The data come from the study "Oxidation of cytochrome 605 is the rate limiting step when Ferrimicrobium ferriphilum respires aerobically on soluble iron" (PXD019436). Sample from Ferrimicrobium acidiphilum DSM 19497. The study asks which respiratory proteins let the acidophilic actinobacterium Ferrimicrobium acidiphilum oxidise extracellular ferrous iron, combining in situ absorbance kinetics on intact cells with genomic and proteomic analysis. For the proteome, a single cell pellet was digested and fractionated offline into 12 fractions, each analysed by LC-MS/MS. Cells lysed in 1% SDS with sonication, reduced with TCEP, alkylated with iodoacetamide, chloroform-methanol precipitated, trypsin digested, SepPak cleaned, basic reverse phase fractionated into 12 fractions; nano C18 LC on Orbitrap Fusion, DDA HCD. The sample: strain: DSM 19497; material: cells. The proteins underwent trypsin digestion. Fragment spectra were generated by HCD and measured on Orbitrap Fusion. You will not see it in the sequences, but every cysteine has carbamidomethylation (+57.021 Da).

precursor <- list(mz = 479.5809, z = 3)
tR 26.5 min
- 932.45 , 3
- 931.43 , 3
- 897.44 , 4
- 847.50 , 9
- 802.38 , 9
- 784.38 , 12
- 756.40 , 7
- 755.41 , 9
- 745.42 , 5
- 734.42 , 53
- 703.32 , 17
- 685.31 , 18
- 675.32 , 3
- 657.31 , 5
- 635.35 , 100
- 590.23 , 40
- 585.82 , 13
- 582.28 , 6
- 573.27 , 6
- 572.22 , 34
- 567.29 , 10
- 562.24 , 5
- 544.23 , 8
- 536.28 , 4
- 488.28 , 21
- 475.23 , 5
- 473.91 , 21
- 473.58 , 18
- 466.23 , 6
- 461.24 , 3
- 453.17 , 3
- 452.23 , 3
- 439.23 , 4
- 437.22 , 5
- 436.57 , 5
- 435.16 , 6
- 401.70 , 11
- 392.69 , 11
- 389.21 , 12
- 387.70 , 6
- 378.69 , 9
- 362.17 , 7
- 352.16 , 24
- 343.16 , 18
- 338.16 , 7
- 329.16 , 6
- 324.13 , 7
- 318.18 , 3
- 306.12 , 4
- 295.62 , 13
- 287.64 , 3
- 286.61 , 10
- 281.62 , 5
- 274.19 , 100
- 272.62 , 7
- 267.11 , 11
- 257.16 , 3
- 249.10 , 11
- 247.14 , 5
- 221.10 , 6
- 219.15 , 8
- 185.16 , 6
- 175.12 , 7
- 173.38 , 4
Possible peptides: {"EHGEHLVFVDVR": "99%"}
Molecular formula: C64H97N19O19 | Precursor error: +0.0 ppm | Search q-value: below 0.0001 | Protein: Aspartate--tRNA(Asp/Asn) ligase (aspS, A0A0D8FR63) | Protein positions: 44-55
Interpreted peaks: 175.12 -> y1 | 274.19 -> y2 | 389.21 -> y3 | 488.28 -> y4 | 635.35 -> y5 | 318.18 -> y5++ | 734.42 -> y6 | 847.50 -> y7 | 585.82 -> y10++ | 436.57 -> y11+++ | 267.11 -> b2 | 324.13 -> b3 | 453.17 -> b4 | 590.23 -> b5 | 295.62 -> b5++ | 703.32 -> b6 | 352.16 -> b6++ | 802.38 -> b7 | 401.70 -> b7++ | 475.23 -> b8++ | 582.28 -> b10++ | 257.16 -> y2-NH3 | 249.10 -> b2-H2O | 306.12 -> b3-H2O | 435.16 -> b4-H2O | 572.22 -> b5-H2O | 286.61 -> b5-H2O++ | 685.31 -> b6-H2O | 343.16 -> b6-H2O++ | 784.38 -> b7-H2O | 392.69 -> b7-H2O++ | 931.43 -> b8-H2O | 466.23 -> b8-H2O++ | 573.27 -> b10-H2O++ | 562.24 -> a5 | 675.32 -> a6 | 473.58 -> p-H2O+++ | 219.15 -> internal VF-CO | 247.14 -> internal VF | 362.17 -> internal FVD | 437.22 -> internal GEHL | 461.24 -> internal VFVD | 473.91 -> p-H2O+++ M+1